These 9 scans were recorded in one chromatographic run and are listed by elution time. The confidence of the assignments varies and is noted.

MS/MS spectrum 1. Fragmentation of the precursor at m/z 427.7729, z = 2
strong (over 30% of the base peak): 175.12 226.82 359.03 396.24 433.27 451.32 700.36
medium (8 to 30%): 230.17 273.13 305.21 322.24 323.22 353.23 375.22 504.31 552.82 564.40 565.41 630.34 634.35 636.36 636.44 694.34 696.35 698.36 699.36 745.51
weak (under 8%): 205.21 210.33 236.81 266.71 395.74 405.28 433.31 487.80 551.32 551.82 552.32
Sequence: no confident match

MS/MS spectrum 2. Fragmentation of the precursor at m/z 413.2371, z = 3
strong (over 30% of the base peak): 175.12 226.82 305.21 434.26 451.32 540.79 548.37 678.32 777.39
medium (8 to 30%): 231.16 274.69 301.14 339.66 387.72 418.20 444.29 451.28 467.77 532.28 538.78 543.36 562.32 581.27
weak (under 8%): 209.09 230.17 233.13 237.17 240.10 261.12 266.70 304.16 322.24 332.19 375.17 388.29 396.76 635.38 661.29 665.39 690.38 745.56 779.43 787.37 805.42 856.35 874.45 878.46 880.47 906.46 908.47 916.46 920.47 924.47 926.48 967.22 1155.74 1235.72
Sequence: (tmtpro)-RVPYNER
Chance of being right: 0.98
Precursor mass error: -0.4 ppm
Fragment assignments: 678.32 -> y5, 175.12 -> y1, 305.21 -> tag ion, 777.39 -> y6, 581.27 -> y4, 231.16 -> b1^2, 543.36 -> b2-NH3, 339.66 -> y5^2, 418.20 -> y3, 467.77 -> b5^2, 661.29 -> y5-NH3, 375.17 -> PYN internal, 304.16 -> y2

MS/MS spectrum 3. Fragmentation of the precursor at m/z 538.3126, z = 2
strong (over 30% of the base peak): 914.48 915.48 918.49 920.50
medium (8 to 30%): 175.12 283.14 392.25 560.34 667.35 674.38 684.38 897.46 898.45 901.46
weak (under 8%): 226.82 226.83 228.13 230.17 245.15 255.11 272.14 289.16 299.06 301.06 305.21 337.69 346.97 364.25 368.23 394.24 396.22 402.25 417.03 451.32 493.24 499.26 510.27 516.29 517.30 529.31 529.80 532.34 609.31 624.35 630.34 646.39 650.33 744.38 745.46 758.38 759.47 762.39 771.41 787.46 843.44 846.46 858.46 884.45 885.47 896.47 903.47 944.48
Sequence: (tmtpro)-SPANINR
Chance of being right: 0.80
Fragment assignments: 674.38 -> b4, 684.38 -> y6, 392.25 -> b1, 175.12 -> y1, 560.34 -> b3, 283.14 -> PAN internal, 667.35 -> y6-NH3, 529.80 -> p-NH3^2, 272.14 -> y2-NH3, 787.46 -> b5, 396.22 -> PANI internal, 499.26 -> y4-NH3, 289.16 -> y2, 305.21 -> tag ion, 646.39 -> a4, 364.25 -> a1, 402.25 -> y3, 529.31 -> p-H2O^2, 510.27 -> PANIN internal, 516.29 -> y4, 759.47 -> a5, 532.34 -> a3

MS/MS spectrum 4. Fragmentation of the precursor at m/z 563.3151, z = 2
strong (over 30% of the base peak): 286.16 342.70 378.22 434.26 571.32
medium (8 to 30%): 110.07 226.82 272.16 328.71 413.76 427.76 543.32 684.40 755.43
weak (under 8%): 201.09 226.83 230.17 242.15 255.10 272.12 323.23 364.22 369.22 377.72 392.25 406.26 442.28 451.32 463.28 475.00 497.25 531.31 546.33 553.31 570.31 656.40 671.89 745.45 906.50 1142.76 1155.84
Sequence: unknown

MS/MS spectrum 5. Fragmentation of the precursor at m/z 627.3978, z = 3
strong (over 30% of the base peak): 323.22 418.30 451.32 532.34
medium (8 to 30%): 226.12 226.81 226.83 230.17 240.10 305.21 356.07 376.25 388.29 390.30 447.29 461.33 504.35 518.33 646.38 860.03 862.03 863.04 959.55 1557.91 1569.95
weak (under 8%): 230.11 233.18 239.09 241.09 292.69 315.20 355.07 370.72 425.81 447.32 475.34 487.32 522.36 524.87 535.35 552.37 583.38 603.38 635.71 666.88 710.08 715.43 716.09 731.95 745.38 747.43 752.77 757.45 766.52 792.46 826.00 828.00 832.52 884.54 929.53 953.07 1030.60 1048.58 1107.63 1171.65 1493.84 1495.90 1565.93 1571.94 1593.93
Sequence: (tmtpro)-IK(tmtpro)APFYTK(tmtpro)
Chance of being right: 0.85
Precursor mass error: -2.0 ppm
Fragment assignments: 418.30 -> b1, 451.32 -> y1, 305.21 -> tag ion, 959.55 -> y5, 390.30 -> a1, 461.33 -> b3^2, 425.81 -> b2^2, 552.37 -> y2, 583.38 -> b5^2, 731.95 -> y7^2, 715.43 -> y3, 1030.60 -> y6, 535.35 -> y2-NH3

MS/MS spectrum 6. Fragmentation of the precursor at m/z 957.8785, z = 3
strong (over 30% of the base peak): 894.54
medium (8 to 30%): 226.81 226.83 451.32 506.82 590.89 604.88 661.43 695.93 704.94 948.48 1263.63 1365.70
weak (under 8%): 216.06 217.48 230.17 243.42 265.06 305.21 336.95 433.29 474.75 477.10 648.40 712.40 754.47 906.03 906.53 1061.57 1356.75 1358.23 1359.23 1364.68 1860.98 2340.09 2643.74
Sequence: (tmtpro)-K(tmtpro)AGFPVLSVTSDLPGSTGVAGFR
Chance of being right: 0.90
Precursor mass error: -0.5 ppm
Fragment assignments: 948.48 -> y10, 506.82 -> b4^2, 604.88 -> b6^2, 661.43 -> b7^2, 704.94 -> b8^2, 695.93 -> b8-H2O^2, 1263.63 -> y13, 906.53 -> b12^2 iso1, 1061.57 -> y11, 1364.68 -> y14, 474.75 -> y10^2, 433.29 -> b3^2, 305.21 -> tag ion, 906.03 -> b12^2, 754.47 -> b9^2

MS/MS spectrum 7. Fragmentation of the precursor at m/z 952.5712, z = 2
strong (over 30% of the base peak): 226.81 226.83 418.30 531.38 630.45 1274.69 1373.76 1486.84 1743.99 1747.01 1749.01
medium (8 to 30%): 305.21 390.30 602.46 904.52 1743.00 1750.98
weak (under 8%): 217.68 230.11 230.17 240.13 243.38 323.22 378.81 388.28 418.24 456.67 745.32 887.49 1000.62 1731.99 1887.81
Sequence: (tmtpro)-IIVPAAMPYILSGVR
Chance of being right: 0.90
Precursor mass error: -0.6 ppm
Fragment assignments: 1274.69 -> y12, 418.30 -> b1, 630.45 -> b3, 531.38 -> b2, 1486.84 -> y14, 1373.76 -> y13, 305.21 -> tag ion, 390.30 -> a1, 602.46 -> a3, 904.52 -> y8, 1000.62 -> b7, 240.13 -> PAA internal, 418.24 -> y4, 887.49 -> y8-NH3

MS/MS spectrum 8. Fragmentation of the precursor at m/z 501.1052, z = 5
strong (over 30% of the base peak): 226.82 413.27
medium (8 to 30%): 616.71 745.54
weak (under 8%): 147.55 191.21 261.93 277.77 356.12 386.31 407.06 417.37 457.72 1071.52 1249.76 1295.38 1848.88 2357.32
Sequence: unidentified

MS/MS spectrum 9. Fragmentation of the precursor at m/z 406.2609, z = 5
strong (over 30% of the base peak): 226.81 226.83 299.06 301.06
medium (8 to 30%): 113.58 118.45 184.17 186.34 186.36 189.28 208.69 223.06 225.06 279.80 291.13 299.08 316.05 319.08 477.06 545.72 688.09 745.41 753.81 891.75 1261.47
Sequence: no reliable match

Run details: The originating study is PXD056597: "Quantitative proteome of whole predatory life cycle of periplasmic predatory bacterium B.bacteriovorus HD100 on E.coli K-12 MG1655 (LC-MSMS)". The sample is from Bdellovibrio bacteriovorus HD100. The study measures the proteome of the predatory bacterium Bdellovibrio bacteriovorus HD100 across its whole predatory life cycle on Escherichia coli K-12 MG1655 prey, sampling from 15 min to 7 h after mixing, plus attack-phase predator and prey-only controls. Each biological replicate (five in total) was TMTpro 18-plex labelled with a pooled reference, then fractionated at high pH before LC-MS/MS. Peptides were generated by digestion with trypsin. Instrument = Orbitrap Fusion Lumos.